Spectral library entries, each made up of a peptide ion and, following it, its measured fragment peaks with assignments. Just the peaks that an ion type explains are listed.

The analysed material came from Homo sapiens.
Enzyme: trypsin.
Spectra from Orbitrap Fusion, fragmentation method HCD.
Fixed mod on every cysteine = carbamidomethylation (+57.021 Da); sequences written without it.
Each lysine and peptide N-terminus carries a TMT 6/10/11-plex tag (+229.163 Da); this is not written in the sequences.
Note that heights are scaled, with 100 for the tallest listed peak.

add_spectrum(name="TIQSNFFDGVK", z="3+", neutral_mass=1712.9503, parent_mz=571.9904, peaks={120.080: (88, "F immonium"), 230.170: (55, "whole tag"), 331.216: (8, "b1"), 376.275: (100, "y1"), 444.302: (24, "b2"), 475.343: (7, "y2"), 532.365: (24, "y3"), 647.387: (25, "y4"), 659.391: (9, "b4"), 773.435: (23, "b5"), 794.464: (6, "y5")})
Confidence: confident